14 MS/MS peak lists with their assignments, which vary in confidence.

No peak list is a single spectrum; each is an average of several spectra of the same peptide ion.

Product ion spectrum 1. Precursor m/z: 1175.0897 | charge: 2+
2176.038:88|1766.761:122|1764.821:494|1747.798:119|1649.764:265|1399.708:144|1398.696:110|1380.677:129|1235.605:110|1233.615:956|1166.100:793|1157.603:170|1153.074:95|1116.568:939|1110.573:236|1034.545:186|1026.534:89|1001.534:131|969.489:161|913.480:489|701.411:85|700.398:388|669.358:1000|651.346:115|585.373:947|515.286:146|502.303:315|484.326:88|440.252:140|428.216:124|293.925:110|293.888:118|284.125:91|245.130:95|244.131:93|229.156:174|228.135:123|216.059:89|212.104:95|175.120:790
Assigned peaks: 175.120 = y1, 484.326 = y4, 585.373 = y5, 700.398 = y6, 969.489 = y9, 1116.568 = y10, 1110.573 = y19++, 1233.615 = b10, 1380.677 = b11, 1649.764 = b14, 1764.821 = b15, 1747.798 = b15-NH3, 1166.100 = prec-H2O++, 245.130 = internal-FP, 701.411 = y6 13C
Matches:
1) EVRELLSQYDFPGDDTPIVR | 90%
Bond coverage: 7 of 19 | Stretches of unproven order: V2-D10, P12-D14, P17-V19

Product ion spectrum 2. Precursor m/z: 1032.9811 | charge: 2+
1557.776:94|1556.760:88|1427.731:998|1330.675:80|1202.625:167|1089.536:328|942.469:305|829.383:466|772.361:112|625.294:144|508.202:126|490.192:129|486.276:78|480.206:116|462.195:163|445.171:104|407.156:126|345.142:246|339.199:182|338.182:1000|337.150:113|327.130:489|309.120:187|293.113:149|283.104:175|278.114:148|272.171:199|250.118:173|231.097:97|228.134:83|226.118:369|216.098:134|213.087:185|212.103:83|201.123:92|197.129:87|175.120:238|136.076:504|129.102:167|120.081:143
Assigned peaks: 175.120 = y1, 338.182 = y2, 625.294 = y5, 772.361 = y6, 829.383 = y7, 942.469 = y8, 1089.536 = y9, 1202.625 = y10, 1330.675 = y11, 1427.731 = y12, 1556.760 = y13, 231.097 = b2, 213.087 = b2-H2O, 226.118 = internal-PQ, 293.113 = internal-YE, 339.199 = internal-PQL, 486.276 = internal-PQLF, 120.081 = imm(F), 136.076 = imm(Y), 1557.776 = y13 13C
Matches:
1) ETN[Deamidated]YEPQLFLGFATDYR | 85%
2) ETNYEPQ[Deamidated]LFLGFATDYR | 10%
Too few site-determining ions to place the modification firmly.
Bond coverage: 12 of 16 | Stretches of unproven order: E1-T2, N3-Y4, A13-D15

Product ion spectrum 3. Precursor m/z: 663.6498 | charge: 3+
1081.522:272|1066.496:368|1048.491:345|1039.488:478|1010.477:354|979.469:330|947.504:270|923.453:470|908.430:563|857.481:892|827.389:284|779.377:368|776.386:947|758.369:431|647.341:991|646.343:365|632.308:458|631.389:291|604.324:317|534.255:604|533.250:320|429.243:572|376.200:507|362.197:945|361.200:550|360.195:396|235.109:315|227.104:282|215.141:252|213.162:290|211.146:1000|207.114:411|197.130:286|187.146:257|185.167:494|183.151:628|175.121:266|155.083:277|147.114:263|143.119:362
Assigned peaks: 147.114 = y1, 534.255 = y5, 647.341 = y6, 776.386 = y7, 923.453 = y8, 1010.477 = y9, 1081.522 = y10, 908.430 = b7, 979.469 = b8, 1066.496 = b9, 758.369 = y7-H2O, 1048.491 = b9-H2O, 235.109 = a2, 533.250 = internal-DFRN
Matches:
1) FDFRNVEASFELNDASK | 99%
Bond coverage: 7 of 16 | Stretches of unproven order: F1-E7, N13-S16

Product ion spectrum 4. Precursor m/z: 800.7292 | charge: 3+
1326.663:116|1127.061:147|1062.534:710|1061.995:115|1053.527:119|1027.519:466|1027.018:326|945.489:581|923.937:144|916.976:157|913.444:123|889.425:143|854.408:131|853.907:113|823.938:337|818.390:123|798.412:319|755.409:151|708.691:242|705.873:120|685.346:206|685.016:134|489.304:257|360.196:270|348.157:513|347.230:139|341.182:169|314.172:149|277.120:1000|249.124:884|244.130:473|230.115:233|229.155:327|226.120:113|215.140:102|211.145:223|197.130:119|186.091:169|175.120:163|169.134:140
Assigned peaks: 347.230 = y3, 489.304 = y5, 798.412 = y8, 913.444 = y9, 705.873 = y13++, 755.409 = y14++, 823.938 = y15++, 916.976 = y16++, 945.489 = y17++, 1027.018 = y18++, 685.016 = y18+++, 1062.534 = y19++, 708.691 = y19+++, 1127.061 = y20++, 277.120 = b2, 348.157 = b3, 1053.527 = y19-H2O++, 1061.995 = b19-H2O++, 249.124 = a2, 230.115 = internal-AAS, 685.346 = y18+++ 13C, 1027.519 = y18++ 13C
Matches:
1) FEAYGWHVIRDIDGHDAASIK | 99%
Bond coverage: 12 of 20 | Stretches of unproven order: I9-I12, G14-D16, S19-K21

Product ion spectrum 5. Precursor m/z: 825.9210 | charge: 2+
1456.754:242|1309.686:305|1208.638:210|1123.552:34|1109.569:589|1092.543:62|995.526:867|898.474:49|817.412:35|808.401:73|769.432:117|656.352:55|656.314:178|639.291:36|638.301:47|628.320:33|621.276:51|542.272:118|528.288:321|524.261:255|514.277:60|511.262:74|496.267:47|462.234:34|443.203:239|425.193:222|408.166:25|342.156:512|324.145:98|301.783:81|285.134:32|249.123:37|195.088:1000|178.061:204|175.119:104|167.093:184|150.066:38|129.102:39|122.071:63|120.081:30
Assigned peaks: 175.119 = y1, 528.288 = y5, 656.352 = y6, 769.432 = y7, 898.474 = y8, 1109.569 = y10, 1208.638 = y11, 1309.686 = y12, 1456.754 = y13, 195.088 = b2, 342.156 = b3, 443.203 = b4, 542.272 = b5, 656.314 = b6, 1123.552 = b10, 511.262 = y5-NH3, 1092.543 = y10-NH3, 324.145 = b3-H2O, 425.193 = b4-H2O, 524.261 = b5-H2O, 638.301 = b6-H2O, 639.291 = b6-NH3, 167.093 = a2, 514.277 = a5, 628.320 = a6, 817.412 = prec-NH3++, 249.123 = internal-FT, 285.134 = internal-HF, 462.234 = internal-FTVN, 120.081 = imm(F)
Matches:
1) GHFTVNPEIQPGAQR | 99%
Bond coverage: 10 of 14 | Stretches of unproven order: G1-H2, P11-Q14

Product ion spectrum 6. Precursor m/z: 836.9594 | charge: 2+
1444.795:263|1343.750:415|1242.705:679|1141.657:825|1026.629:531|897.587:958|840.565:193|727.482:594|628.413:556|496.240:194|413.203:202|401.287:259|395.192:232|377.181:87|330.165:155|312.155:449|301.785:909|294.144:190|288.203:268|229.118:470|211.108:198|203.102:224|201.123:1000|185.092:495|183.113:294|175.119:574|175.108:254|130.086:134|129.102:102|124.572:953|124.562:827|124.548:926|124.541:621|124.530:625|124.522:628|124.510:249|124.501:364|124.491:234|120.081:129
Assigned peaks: 175.119 = y1, 288.203 = y2, 401.287 = y3, 628.413 = y5, 727.482 = y6, 840.565 = y7, 897.587 = y8, 1026.629 = y9, 1141.657 = y10, 1242.705 = y11, 1343.750 = y12, 1444.795 = y13, 229.118 = b2, 330.165 = b3, 211.108 = b2-H2O, 312.155 = b3-H2O, 413.203 = b4-H2O, 201.123 = a2, 175.108 = internal-TT-CO, 185.092 = internal-TT-H2O, 203.102 = internal-TT
Matches:
1) EVTTTDEGLVNLLIR | 99%
Bond coverage: 12 of 14 | Stretches of unproven order: E1-V2, N11-L12

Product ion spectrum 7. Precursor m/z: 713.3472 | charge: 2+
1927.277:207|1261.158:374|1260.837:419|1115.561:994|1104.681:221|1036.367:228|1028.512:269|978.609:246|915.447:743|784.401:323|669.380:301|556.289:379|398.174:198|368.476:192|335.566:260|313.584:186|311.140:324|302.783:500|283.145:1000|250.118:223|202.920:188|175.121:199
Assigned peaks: 175.121 = y1, 556.289 = y4, 669.380 = y5, 784.401 = y6, 915.447 = y7, 1028.512 = y8, 1115.561 = y9, 311.140 = b2, 398.174 = b3, 283.145 = a2
Matches:
1) FYSIMDIYAFR | 99%
Bond coverage: 7 of 10 | Stretches of unproven order: F1-Y2, Y8-F10

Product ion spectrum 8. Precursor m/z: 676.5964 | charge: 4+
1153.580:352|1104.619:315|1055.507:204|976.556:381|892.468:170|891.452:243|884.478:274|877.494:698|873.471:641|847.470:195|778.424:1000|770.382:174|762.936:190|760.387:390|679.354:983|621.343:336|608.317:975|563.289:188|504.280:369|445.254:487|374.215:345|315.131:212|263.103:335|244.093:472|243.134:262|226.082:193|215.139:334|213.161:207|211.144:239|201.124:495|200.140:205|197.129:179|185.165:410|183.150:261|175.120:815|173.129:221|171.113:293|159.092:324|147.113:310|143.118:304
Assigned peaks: 175.120 = y1, 374.215 = y4, 445.254 = y5, 608.317 = y6, 679.354 = y7, 778.424 = y8, 877.494 = y9, 976.556 = y10, 1104.619 = y11, 621.343 = y12++, 762.936 = y15++, 884.478 = y17++, 143.118 = internal-VA-CO, 171.113 = internal-VA, 185.165 = internal-LV-CO, 213.161 = internal-LV, 226.082 = internal-NE-H2O, 244.093 = internal-NE, 263.103 = internal-DF, 315.131 = internal-NEA
Matches:
1) E[Glu->pyro-Glu]TTFGRDFNEALVHQVVVAYAAGAR | 99%
Bond coverage: 12 of 24 | Stretches of unproven order: E1-F8, N9-E10, A11-V13, A22-A24

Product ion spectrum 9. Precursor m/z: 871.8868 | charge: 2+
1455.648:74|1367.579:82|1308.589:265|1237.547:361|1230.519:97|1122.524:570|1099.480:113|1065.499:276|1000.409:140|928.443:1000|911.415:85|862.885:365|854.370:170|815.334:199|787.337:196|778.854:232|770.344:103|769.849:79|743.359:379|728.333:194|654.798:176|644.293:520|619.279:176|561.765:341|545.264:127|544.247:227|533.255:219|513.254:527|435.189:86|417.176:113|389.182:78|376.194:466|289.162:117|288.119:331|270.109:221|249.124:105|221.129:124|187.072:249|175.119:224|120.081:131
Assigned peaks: 175.119 = y1, 289.162 = y2, 376.194 = y3, 513.254 = y4, 644.293 = y5, 743.359 = y6, 928.443 = y8, 1065.499 = y9, 533.255 = y9++, 1122.524 = y10, 561.765 = y10++, 1237.547 = y11, 619.279 = y11++, 1308.589 = y12, 654.798 = y12++, 1455.648 = y13, 728.333 = y13++, 778.854 = y14++, 187.072 = b2, 288.119 = b3, 435.189 = b4, 815.334 = b8, 1000.409 = b10, 1099.480 = b11, 1230.519 = b12, 1367.579 = b13, 911.415 = y8-NH3, 769.849 = y14-H2O++, 770.344 = y14-NH3++, 270.109 = b3-H2O, 417.176 = b4-H2O, 787.337 = a8, 862.885 = prec-H2O++, 221.129 = internal-TF-CO, 249.124 = internal-TF, 120.081 = imm(F)
Matches:
1) GETFADGHGQVMHSNR | 99%
Bond coverage: 13 of 15 | Stretches of unproven order: G1-E2, G9-Q10

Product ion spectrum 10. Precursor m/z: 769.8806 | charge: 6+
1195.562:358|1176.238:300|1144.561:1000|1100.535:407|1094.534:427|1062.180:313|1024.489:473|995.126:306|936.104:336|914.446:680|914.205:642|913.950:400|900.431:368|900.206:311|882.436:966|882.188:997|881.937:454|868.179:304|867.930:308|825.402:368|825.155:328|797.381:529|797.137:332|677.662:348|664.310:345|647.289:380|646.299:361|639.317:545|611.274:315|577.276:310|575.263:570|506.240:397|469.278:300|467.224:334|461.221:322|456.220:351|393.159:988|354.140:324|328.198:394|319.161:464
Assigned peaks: 319.161 = y3, 456.220 = y4, 900.431 = y8, 1144.561 = y10, 639.317 = y16+++, 677.662 = y17+++, 1195.562 = y20++, 797.381 = y20+++, 936.104 = y24+++, 1024.489 = y27+++, 1062.180 = y28+++, 393.159 = b3, 506.240 = b4, 577.276 = b5, 664.310 = b6, 882.436 = y8-H2O, 646.299 = b6-H2O, 647.289 = b6-NH3, 354.140 = internal-HTD
Matches:
1) FNMLASIGQGAGGLLLAGHTDTVPFDDGRWTRDPFTLTEHDGK | 90%
Bond coverage: 14 of 42 | Stretches of unproven order: F1-M3, I7-L15, A17-H19, T20-V23, P24-D26, G28-D33, P34-F35, T36-E39, D41-K43

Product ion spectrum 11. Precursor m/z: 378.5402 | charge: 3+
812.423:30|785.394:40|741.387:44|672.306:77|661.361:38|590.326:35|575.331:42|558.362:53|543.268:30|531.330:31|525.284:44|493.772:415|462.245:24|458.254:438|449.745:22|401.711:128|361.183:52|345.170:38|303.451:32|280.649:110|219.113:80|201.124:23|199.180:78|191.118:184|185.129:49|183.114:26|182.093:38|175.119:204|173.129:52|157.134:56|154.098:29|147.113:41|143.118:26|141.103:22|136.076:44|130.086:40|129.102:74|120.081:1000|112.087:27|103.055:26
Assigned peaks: 175.119 = y1, 280.649 = y4++, 345.170 = y5++, 401.711 = y6++, 458.254 = y7++, 493.772 = y8++, 219.113 = b2, 543.268 = y4-NH3, 672.306 = y5-NH3, 785.394 = y6-NH3, 449.745 = y7-NH3++, 191.118 = a2, 157.134 = internal-AL-CO, 185.129 = internal-AL, 112.087 = imm(R-NH3), 120.081 = imm(F)
Matches:
1) FALIENRDR | 99%
Bond coverage: 6 of 8 | Stretches of unproven order: N6-D8

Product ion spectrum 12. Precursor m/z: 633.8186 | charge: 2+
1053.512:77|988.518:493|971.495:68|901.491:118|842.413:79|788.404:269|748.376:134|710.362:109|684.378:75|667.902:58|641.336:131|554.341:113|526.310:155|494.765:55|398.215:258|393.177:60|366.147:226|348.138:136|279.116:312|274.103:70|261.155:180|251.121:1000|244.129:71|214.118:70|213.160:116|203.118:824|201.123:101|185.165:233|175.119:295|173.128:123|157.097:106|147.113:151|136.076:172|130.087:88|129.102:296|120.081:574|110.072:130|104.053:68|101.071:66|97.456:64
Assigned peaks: 147.113 = y1, 261.155 = y2, 398.215 = y3, 526.310 = y4, 641.336 = y5, 788.404 = y6, 901.491 = y7, 988.518 = y8, 494.765 = y8++, 279.116 = b2, 366.147 = b3, 129.102 = y1-H2O, 130.087 = y1-NH3, 244.129 = y2-NH3, 971.495 = y8-NH3, 348.138 = b3-H2O, 251.121 = a2, 173.128 = internal-SL-CO, 201.123 = internal-SL, 104.053 = imm(M), 110.072 = imm(H), 120.081 = imm(F)
Matches:
1) FMSLFDKHNK | 99%
Bond coverage: 8 of 9 | Stretches of unproven order: F1-M2

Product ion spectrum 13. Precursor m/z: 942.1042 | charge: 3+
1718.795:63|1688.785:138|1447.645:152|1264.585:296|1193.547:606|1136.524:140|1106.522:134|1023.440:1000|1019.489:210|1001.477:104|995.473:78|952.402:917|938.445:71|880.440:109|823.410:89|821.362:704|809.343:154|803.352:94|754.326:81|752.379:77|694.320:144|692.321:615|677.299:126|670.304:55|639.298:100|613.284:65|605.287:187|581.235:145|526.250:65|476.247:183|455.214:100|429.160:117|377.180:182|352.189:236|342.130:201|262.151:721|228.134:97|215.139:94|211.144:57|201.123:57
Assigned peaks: 262.151 = y2, 377.180 = y3, 476.247 = y4, 605.287 = y5, 692.321 = y6, 821.362 = y7, 952.402 = y8, 1023.440 = y9, 1136.524 = y10, 1193.547 = y11, 1264.585 = y12, 1718.795 = y16, 581.235 = b5, 694.320 = b6, 809.343 = b7, 1019.489 = b9, 1106.522 = b10, 1447.645 = b13, 1688.785 = b16, 803.352 = y7-H2O, 677.299 = b6-NH3, 1001.477 = b9-H2O, 201.123 = internal-IS, 211.144 = internal-PI, 342.130 = internal-PDE, 429.160 = internal-SPDE, 455.214 = internal-PDEL, 526.250 = internal-PDELA, 639.298 = internal-PISPDE
Matches:
1) GFNN[Deamidated]FIDPISPDELAGLAMESEVDSR | 50%
2) GFN[Deamidated]NFIDPISPDELAGLAMESEVDSR | 50%
Too few site-determining ions to place the modification firmly.

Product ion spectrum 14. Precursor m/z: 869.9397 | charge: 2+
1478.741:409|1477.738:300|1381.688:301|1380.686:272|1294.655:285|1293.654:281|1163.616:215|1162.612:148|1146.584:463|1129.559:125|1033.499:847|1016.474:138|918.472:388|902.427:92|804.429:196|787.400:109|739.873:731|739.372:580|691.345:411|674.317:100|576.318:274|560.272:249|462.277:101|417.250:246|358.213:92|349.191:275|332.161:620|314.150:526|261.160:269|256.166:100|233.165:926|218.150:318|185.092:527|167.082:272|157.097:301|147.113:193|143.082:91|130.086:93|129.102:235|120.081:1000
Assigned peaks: 147.113 = y1, 218.150 = y2, 349.191 = y3, 462.277 = y4, 576.318 = y5, 691.345 = y6, 804.429 = y7, 261.160 = b2, 358.213 = b3, 129.102 = y1-H2O, 130.086 = y1-NH3, 332.161 = y3-NH3, 674.317 = y6-NH3, 787.400 = y7-NH3, 902.427 = y8-NH3, 1016.474 = y9-H2O, 1129.559 = y10-H2O, 233.165 = a2, 157.097 = internal-PS-CO, 167.082 = internal-PS-H2O, 185.092 = internal-PS, 560.272 = internal-PSFID, 120.081 = imm(F)
Matches:
1) FLPSFIDN[Deamidated]IDNLMAK | 99%
Bond coverage: 9 of 14 | Stretches of unproven order: F1-L2, S4-N8

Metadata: The specimen is from Escherichia coli. Fragmentation by HCD.